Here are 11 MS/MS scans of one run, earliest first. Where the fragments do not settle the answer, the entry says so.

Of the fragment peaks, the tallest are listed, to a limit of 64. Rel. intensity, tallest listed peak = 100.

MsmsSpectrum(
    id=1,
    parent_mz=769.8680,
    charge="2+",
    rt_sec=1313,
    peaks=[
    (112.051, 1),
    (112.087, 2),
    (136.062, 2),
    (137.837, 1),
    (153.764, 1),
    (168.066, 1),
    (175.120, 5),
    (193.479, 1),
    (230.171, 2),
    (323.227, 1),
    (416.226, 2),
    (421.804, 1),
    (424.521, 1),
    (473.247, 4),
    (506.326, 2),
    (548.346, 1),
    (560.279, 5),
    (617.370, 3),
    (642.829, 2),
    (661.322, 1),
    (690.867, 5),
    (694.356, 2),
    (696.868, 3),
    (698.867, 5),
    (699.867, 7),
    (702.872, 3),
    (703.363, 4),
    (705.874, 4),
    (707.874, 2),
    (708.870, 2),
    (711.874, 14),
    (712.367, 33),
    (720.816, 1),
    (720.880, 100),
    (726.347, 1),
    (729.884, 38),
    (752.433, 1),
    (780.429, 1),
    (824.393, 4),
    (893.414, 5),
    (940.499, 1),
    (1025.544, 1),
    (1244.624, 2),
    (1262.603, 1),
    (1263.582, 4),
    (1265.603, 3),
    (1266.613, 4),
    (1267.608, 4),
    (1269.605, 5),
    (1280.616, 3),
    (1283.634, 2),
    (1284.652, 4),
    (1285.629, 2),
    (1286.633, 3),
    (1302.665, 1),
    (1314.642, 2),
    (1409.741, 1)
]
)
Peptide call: [TMTpro]-SRS[Phospho]YTSGPGSR
ID confidence: 0.95
Fragment ions: 175.120 = y1 | 416.226 = y4 | 473.247 = y5 | 560.279 = y6 | 661.322 = y7 | 824.393 = y8 | 548.346 = b2 | 893.414 = y9-H3PO4 | 617.370 = b3-H3PO4 | 780.429 = b4-H3PO4 | 1025.544 = b7-H3PO4 | 720.880 = parent-H3PO4 2+ | 112.087 = immonium R-NH3

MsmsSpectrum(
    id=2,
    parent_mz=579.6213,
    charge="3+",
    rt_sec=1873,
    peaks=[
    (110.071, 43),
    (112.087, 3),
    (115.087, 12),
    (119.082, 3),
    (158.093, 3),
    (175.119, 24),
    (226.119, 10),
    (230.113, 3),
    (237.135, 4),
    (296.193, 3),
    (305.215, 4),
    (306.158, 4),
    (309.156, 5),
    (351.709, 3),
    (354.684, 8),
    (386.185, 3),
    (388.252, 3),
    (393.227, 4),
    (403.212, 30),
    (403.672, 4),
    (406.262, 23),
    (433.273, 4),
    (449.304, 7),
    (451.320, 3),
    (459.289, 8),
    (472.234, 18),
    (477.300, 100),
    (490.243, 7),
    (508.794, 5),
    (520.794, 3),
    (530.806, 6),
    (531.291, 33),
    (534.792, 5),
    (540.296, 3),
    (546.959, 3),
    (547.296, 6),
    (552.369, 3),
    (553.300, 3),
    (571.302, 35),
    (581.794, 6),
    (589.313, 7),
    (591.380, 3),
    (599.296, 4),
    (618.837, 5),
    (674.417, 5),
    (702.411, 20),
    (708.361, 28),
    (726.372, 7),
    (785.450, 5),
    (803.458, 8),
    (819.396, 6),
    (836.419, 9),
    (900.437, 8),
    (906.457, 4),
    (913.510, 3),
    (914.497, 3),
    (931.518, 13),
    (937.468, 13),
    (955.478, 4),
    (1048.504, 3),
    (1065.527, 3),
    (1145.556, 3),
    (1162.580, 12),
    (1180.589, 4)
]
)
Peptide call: [TMTpro]-TAPQTQHVS[Phospho]PMR
ID confidence: 0.99
Fragment ions: 175.119 = y1 | 306.158 = y2 | 403.212 = y3 | 403.672 = y6 2+ | 406.262 = b1 | 477.300 = b2 | 702.411 = b4 | 803.458 = b5 | 931.518 = b6 | 534.792 = b7 2+ | 158.093 = y1-NH3 | 386.185 = y3-NH3 | 472.234 = y4-H3PO4 | 571.302 = y5-H3PO4 | 708.361 = y6-H3PO4 | 354.684 = y6-H3PO4 2+ | 836.419 = y7-H3PO4 | 937.468 = y8-H3PO4 | 1065.527 = y9-H3PO4 | 1162.580 = y10-H3PO4 | 581.794 = y10-H3PO4 2+ | 459.289 = b2-H2O | 785.450 = b5-H2O | 913.510 = b6-H2O | 914.497 = b6-NH3 | 618.837 = b9-H3PO4 2+ | 449.304 = a2 | 674.417 = a4 | 546.959 = parent-H3PO4 3+ | 226.119 = int PQ | 230.113 = int QT | 237.135 = int HV | 110.071 = immonium H | 112.087 = immonium R-NH3 | 305.215 = whole tag | 547.296 = parent-H3PO4 3+ isotope

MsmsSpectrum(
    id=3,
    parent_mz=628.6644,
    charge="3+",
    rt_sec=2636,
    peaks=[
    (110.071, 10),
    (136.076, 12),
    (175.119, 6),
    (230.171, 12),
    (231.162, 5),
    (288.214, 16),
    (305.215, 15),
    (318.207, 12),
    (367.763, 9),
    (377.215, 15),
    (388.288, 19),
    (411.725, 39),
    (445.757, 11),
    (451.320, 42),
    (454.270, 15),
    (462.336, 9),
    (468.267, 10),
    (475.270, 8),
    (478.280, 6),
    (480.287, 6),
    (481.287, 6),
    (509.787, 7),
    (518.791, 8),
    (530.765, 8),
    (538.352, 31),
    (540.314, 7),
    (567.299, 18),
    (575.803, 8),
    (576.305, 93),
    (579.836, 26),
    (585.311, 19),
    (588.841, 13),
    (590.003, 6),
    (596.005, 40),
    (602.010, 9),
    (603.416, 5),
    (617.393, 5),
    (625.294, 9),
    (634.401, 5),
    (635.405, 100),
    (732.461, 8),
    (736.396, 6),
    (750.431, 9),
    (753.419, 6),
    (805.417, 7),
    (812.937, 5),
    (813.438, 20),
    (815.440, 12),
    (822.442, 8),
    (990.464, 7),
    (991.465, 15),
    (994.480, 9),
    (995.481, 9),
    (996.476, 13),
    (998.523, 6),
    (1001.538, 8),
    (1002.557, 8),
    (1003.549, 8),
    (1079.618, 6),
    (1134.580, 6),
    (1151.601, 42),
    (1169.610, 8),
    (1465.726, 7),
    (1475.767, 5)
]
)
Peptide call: [TMTpro]-RYES[Phospho]LTDPSK[TMTpro]
ID confidence: 0.35
Competing matches: something unlisted, probability 0.65
Fragment ions: 451.320 = y1 | 538.352 = y2 | 635.405 = y3 | 318.207 = y3 2+ | 750.431 = y4 | 231.162 = b1 2+ | 753.419 = b3 | 377.215 = b3 2+ | 625.294 = b7 2+ | 617.393 = y3-H2O | 736.396 = b3-NH3 | 822.442 = b4-H3PO4 | 411.725 = b4-H3PO4 2+ | 468.267 = b5-H3PO4 2+ | 518.791 = b6-H3PO4 2+ | 1151.601 = b7-H3PO4 | 576.305 = b7-H3PO4 2+ | 596.005 = parent-H3PO4 3+ | 136.076 = immonium Y | 305.215 = whole tag

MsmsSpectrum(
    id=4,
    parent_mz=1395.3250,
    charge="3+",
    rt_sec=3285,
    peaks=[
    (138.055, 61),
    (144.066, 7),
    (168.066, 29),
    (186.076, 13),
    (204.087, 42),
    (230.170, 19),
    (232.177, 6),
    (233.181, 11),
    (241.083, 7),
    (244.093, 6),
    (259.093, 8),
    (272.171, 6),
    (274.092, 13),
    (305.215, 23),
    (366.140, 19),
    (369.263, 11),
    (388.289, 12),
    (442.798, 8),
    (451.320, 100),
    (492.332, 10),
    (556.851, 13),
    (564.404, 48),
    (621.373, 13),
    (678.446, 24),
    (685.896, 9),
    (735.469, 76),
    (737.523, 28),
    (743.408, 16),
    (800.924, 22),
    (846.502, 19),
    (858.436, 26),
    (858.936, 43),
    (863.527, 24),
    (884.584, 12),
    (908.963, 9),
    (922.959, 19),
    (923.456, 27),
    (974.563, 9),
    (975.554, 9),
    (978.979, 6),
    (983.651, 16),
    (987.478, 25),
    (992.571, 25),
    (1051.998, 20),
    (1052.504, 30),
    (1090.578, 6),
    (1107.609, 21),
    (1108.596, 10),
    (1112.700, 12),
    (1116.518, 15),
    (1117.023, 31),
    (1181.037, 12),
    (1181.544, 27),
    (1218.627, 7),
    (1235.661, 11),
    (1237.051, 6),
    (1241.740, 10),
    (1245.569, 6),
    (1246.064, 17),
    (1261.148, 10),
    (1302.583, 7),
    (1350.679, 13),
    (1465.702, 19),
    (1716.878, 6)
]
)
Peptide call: [TMTpro]-K[TMTpro]FVEEEDDDEEEEEENLDDQDEQGNLK[TMTpro] as its M+2 isotope
ID confidence: 0.99
Fragment ions: 451.320 = y1 | 564.404 = y2 | 678.446 = y3 | 735.469 = y4 | 863.527 = y5 | 992.571 = y6 | 1107.609 = y7 | 1235.661 = y8 | 1350.679 = y9 | 1465.702 = y10 | 737.523 = b1 | 369.263 = b1 2+ | 884.584 = b2 | 442.798 = b2 2+ | 983.651 = b3 | 492.332 = b3 2+ | 1112.700 = b4 | 556.851 = b4 2+ | 1241.740 = b5 | 621.373 = b5 2+ | 685.896 = b6 2+ | 743.408 = b7 2+ | 800.924 = b8 2+ | 858.436 = b9 2+ | 922.959 = b10 2+ | 987.478 = b11 2+ | 1051.998 = b12 2+ | 1116.518 = b13 2+ | 1181.037 = b14 2+ | 1245.569 = b15 2+ | 1302.583 = b16 2+ | 846.502 = y5-NH3 | 974.563 = y6-H2O | 975.554 = y6-NH3 | 1090.578 = y7-NH3 | 1218.627 = y8-NH3 | 1237.051 = b15-NH3 2+ | 241.083 = int EE-H2O | 244.093 = int EN | 259.093 = int EE | 305.215 = whole tag | 858.936 = b9 2+ isotope | 923.456 = b10 2+ isotope | 1052.504 = b12 2+ isotope | 1117.023 = b13 2+ isotope | 1181.544 = b14 2+ isotope | 1246.064 = b15 2+ isotope

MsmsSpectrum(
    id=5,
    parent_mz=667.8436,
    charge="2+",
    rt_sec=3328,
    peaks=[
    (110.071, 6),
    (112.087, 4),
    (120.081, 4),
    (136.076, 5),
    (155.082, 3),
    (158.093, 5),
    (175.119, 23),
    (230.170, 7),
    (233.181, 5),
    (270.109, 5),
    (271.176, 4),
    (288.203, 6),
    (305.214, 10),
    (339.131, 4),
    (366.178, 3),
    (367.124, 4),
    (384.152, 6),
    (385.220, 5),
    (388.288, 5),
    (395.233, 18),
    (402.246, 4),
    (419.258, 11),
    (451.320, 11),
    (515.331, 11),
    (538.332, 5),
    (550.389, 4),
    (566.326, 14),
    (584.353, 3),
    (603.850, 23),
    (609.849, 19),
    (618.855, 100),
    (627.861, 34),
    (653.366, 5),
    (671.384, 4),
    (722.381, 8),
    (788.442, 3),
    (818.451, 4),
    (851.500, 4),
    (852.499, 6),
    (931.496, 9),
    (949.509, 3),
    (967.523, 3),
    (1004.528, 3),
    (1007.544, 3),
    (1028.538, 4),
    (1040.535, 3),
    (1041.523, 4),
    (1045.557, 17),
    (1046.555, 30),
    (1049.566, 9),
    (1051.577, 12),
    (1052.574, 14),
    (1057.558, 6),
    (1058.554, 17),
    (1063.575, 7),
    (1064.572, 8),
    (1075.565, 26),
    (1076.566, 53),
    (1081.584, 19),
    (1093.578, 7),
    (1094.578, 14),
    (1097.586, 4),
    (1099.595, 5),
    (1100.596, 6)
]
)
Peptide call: [TMTpro]-NFSS[Phospho]LNLR
ID confidence: 0.95
Fragment ions: 175.119 = y1 | 288.203 = y2 | 402.246 = y3 | 515.331 = y4 | 419.258 = b1 | 566.326 = b2 | 158.093 = y1-NH3 | 271.176 = y2-NH3 | 385.220 = y3-NH3 | 584.353 = y5-H3PO4 | 671.384 = y6-H3PO4 | 818.451 = y7-H3PO4 | 722.381 = b4-H3PO4 | 949.509 = b6-H3PO4 | 538.332 = a2 | 618.855 = parent-H3PO4 2+ | 112.087 = immonium R-NH3 | 120.081 = immonium F | 305.214 = whole tag

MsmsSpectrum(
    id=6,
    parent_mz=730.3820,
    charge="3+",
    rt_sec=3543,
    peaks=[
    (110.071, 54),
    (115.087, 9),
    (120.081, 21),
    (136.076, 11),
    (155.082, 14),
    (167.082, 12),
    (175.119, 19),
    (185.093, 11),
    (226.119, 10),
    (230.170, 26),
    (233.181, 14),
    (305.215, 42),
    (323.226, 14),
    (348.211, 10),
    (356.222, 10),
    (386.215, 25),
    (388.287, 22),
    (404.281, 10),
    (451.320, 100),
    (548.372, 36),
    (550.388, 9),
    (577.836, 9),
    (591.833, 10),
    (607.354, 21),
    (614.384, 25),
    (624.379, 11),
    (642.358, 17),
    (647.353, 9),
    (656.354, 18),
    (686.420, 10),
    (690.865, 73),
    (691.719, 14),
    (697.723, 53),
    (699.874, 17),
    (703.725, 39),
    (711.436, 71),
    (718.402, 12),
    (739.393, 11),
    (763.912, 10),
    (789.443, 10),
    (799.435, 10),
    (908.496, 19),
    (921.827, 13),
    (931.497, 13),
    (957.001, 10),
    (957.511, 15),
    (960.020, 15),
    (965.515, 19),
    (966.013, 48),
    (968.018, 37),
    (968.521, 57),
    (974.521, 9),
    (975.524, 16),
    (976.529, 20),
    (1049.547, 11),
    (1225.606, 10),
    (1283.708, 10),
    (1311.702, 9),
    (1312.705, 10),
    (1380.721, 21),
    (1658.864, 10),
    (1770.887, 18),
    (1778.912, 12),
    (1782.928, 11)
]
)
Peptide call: [TMTpro]-YRPFGLGSES[Phospho]PYK[TMTpro]
ID confidence: 0.99
Fragment ions: 451.320 = y1 | 614.384 = y2 | 711.436 = y3 | 356.222 = y3 2+ | 624.379 = b2 | 591.833 = b8 2+ | 1311.702 = b9 | 656.354 = b9 2+ | 607.354 = b2-NH3 | 908.496 = b5-NH3 | 647.353 = b9-H2O 2+ | 1380.721 = b10-H3PO4 | 690.865 = b10-H3PO4 2+ | 739.393 = b11-H3PO4 2+ | 1283.708 = a9 | 697.723 = parent-H3PO4 3+ | 120.081 = immonium F | 136.076 = immonium Y | 305.215 = whole tag | 1312.705 = b9 isotope

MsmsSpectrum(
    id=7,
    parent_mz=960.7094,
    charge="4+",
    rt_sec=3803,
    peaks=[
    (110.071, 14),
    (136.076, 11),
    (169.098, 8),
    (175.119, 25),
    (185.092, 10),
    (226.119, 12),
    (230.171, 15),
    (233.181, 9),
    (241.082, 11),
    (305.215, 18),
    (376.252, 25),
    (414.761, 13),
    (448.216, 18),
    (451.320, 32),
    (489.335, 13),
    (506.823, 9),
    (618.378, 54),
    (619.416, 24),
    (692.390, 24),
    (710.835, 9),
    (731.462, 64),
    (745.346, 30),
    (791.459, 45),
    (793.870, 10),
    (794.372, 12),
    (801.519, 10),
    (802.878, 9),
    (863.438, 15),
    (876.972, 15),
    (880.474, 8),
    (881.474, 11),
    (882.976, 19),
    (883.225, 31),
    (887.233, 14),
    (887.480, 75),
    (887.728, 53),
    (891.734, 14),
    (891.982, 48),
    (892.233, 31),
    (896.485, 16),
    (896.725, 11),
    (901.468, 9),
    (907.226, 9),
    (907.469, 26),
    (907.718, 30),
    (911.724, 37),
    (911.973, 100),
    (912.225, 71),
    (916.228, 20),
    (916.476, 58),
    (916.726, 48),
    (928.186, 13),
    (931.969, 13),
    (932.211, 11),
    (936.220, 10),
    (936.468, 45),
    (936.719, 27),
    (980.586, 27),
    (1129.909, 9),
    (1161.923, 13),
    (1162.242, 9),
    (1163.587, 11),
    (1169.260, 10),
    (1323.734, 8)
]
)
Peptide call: [TMTpro]-ALELPLAASSIPRPRT[Phospho]PS[Phospho]PESHRS[Phospho]PAEGSER
ID confidence: 0.25
Competing matches: [TMTpro]-ALELPLAAS[Phospho]SIPRPRTPS[Phospho]PESHRS[Phospho]PAEGSER, probability 0.15; [TMTpro]-ALELPLAASS[Phospho]IPRPRTPS[Phospho]PESHRS[Phospho]PAEGSER, probability 0.10; [TMTpro]-ALELPLAAS[Phospho]SIPRPRT[Phospho]PSPESHRS[Phospho]PAEGSER, probability 0.05; something unlisted, probability 0.45
Fragment ions, taking the likeliest candidate: 175.119 = y1 | 448.216 = y4 | 745.346 = y7 | 376.252 = b1 | 489.335 = b2 | 618.378 = b3 | 731.462 = b4 | 710.835 = y13-H3PO4 2+ | 980.586 = b16-H3PO4 2+ | 936.220 = parent-H3PO4 4+ | 110.071 = immonium H | 305.215 = whole tag

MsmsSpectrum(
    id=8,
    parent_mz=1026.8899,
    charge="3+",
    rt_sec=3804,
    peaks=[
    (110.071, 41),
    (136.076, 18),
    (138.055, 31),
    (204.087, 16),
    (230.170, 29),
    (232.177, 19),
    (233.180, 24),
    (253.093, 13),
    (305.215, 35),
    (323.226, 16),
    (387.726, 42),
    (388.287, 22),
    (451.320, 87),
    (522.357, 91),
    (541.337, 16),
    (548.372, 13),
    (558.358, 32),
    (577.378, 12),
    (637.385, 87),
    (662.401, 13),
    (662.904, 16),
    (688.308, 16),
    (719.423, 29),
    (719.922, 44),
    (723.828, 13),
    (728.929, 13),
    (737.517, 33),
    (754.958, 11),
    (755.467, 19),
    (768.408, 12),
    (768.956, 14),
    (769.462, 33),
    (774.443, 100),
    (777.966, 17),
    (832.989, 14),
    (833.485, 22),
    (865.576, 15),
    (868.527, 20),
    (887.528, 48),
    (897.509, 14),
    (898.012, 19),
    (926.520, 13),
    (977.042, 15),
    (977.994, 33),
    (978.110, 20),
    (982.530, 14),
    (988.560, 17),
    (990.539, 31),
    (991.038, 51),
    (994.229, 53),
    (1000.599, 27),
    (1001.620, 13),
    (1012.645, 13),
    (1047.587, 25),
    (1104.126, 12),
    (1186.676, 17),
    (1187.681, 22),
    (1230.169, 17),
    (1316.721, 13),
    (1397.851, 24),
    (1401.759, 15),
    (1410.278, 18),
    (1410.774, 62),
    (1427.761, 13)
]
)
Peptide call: [TMTpro]-K[TMTpro]QFS[Phospho]LENVQEGEILHDAK[TMTpro] as its M+1 isotope
ID confidence: 0.99
Fragment ions: 451.320 = y1 | 522.357 = y2 | 637.385 = y3 | 774.443 = y4 | 387.726 = y4 2+ | 887.528 = y5 | 1186.676 = y8 | 737.517 = b1 | 865.576 = b2 | 1012.645 = b3 | 768.408 = b7 2+ | 541.337 = b4-H3PO4 2+ | 662.401 = b6-H3PO4 2+ | 719.423 = b7-H3PO4 2+ | 768.956 = b8-H3PO4 2+ | 832.989 = b9-H3PO4 2+ | 897.509 = b10-H3PO4 2+ | 990.539 = b12-H3PO4 2+ | 253.093 = int HD | 110.071 = immonium H | 305.215 = whole tag | 662.904 = b6-H3PO4 2+ isotope | 719.922 = b7-H3PO4 2+ isotope | 769.462 = b8-H3PO4 2+ isotope | 833.485 = b9-H3PO4 2+ isotope | 898.012 = b10-H3PO4 2+ isotope | 991.038 = b12-H3PO4 2+ isotope | 1187.681 = y8 isotope

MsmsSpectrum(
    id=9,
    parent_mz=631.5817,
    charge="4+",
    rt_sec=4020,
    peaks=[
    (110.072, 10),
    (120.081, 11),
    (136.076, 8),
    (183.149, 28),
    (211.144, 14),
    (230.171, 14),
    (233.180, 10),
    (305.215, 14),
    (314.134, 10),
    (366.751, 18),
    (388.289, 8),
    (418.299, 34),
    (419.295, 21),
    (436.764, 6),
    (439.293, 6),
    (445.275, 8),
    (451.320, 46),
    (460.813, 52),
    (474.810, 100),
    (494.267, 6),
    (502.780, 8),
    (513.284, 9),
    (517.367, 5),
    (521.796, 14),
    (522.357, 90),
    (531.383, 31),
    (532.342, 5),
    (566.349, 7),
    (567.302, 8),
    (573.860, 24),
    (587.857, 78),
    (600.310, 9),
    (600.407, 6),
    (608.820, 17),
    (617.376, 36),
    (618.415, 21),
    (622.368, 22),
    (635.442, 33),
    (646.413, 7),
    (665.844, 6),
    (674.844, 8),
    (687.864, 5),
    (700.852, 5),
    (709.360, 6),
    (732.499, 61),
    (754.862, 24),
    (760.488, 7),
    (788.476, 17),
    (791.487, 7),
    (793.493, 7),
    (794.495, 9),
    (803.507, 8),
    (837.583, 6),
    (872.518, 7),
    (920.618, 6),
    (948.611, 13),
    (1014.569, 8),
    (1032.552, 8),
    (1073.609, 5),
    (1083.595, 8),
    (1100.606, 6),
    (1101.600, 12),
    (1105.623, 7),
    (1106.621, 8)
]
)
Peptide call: [TMTpro]-IISNAS[Phospho]C[Carbamidomethyl]TTNC[Carbamidomethyl]LAPLAK[TMTpro] as its M+1 isotope
ID confidence: 0.90
Fragment ions: 451.320 = y1 | 522.357 = y2 | 635.442 = y3 | 732.499 = y4 | 366.751 = y4 2+ | 418.299 = b1 | 531.383 = b2 | 618.415 = b3 | 600.407 = b3-H2O | 872.518 = b6-H3PO4 | 1032.552 = b7-H3PO4 | 305.215 = whole tag

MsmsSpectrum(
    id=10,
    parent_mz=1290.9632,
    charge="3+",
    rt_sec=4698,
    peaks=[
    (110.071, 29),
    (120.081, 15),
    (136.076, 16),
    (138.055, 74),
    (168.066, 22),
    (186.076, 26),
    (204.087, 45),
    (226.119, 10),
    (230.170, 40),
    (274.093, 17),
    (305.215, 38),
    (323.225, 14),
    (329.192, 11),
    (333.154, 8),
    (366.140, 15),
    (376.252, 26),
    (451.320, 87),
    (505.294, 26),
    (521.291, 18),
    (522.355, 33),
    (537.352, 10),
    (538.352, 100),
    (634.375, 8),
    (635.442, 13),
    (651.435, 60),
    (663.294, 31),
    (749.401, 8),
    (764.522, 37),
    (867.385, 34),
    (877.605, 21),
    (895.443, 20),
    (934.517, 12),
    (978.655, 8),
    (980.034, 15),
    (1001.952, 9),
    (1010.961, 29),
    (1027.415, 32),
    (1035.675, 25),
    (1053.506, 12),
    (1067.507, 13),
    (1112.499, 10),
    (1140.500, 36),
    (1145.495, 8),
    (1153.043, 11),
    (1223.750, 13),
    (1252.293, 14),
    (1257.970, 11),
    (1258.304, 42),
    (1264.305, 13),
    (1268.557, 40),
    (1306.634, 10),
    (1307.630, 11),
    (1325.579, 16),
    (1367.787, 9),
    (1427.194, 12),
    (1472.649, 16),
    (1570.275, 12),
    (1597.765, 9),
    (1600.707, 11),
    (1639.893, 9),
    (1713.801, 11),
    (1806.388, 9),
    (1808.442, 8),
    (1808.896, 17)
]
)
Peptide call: [TMTpro]-AESC[Carbamidomethyl]DC[Carbamidomethyl]LQGFQLTHS[Phospho]LGGGTGSGMGTLLISK[TMTpro]
ID confidence: 0.90
Competing matches: [TMTpro]-AESC[Carbamidomethyl]DC[Carbamidomethyl]LQGFQLT[Phospho]HSLGGGTGSGMGTLLISK[TMTpro], probability 0.05
Fragment ions, taking the likeliest candidate: 451.320 = y1 | 538.352 = y2 | 651.435 = y3 | 764.522 = y4 | 877.605 = y5 | 978.655 = y6 | 1035.675 = y7 | 1367.787 = y11 | 1639.893 = y15 | 376.252 = b1 | 505.294 = b2 | 867.385 = b5 | 1027.415 = b6 | 1140.500 = b7 | 1268.557 = b8 | 1325.579 = b9 | 1472.649 = b10 | 1600.707 = b11 | 1713.801 = b12 | 980.034 = y18-H3PO4 2+ | 1010.961 = b15-H3PO4 2+ | 1067.507 = b16-H3PO4 2+ | 1153.043 = b19-H3PO4 2+ | 1112.499 = a7 | 1258.304 = parent-H3PO4 3+ | 333.154 = int QGF | 110.071 = immonium H | 120.081 = immonium F | 305.215 = whole tag

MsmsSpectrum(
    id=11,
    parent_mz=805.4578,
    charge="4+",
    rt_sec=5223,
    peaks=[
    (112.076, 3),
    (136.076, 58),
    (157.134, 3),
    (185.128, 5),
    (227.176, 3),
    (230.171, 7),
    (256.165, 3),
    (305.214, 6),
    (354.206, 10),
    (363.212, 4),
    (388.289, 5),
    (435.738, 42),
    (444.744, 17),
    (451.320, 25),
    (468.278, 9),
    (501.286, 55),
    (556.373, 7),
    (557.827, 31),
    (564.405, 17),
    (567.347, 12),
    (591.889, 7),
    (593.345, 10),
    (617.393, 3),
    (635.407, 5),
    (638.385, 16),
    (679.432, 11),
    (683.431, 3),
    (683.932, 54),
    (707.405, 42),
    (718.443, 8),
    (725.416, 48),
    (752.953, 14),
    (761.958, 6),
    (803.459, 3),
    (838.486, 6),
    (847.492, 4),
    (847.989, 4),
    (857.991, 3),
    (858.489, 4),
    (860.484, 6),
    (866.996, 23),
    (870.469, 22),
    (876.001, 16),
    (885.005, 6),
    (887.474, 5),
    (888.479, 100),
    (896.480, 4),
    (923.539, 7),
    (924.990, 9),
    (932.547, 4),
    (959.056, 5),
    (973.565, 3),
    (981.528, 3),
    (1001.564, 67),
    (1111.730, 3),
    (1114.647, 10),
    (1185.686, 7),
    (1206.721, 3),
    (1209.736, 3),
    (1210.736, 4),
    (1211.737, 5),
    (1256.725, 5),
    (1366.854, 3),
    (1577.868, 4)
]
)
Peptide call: [TMTpro]-YVASYLLAALGGNSS[Phospho]PSAK[TMTpro]DIK[TMTpro] as its M+1 isotope
ID confidence: 0.90
Fragment ions: 451.320 = y1 | 564.405 = y2 | 679.432 = y3 | 1111.730 = y4 | 556.373 = y4 2+ | 591.889 = y5 2+ | 635.407 = y6 2+ | 1366.854 = y7 | 683.932 = y7 2+ | 896.480 = y11 2+ | 924.990 = y12 2+ | 981.528 = y13 2+ | 468.278 = b1 | 567.347 = b2 | 638.385 = b3 | 725.416 = b4 | 888.479 = b5 | 1001.564 = b6 | 1114.647 = b7 | 1185.686 = b8 | 1256.725 = b9 | 718.443 = y8-H3PO4 2+ | 761.958 = y9-H3PO4 2+ | 847.492 = y11-H3PO4 2+ | 887.474 = y11-H2O 2+ | 876.001 = y12-H3PO4 2+ | 932.547 = y13-H3PO4 2+ | 707.405 = b4-H2O | 870.469 = b5-H2O | 860.484 = a5 | 973.565 = a6 | 157.134 = int LA-CO | 185.128 = int LA | 227.176 = int LL | 256.165 = int LAA | 803.459 = int PSAK[TMTpro]D | 136.076 = immonium Y | 305.214 = whole tag | 847.989 = y11-H3PO4 2+ isotope

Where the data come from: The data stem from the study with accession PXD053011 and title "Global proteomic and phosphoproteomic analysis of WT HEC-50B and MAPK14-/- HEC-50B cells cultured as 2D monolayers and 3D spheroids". Sample organism: Homo sapiens. The study asks how 3D spheroid culture, which mimics malignant peritoneal effusion, changes the proteome and phosphoproteome of high grade endometrial carcinoma cells, and whether the kinase MAPK14 (p38a) is needed for these changes. Wild type and MAPK14 knockout HEC-50B cells were grown as 2D monolayers or 3D spheroids for 12 days in biological triplicate, then TMTpro 16plex labelled and pooled. These runs are the phosphopeptide-enriched fractions of the pooled plex. Recorded for this sample: strain: HEC-50B; material: cells; time: 12 days culture; extract: phosphopeptides (Fe-NTA enrichment); mixed conditions: wild type and MAPK14 knockout, 2D monolayer and 3D spheroid; fraction: 3. enzyme=trypsin. The instrument was Orbitrap Exploris 480, and the fragmentation method was HCD.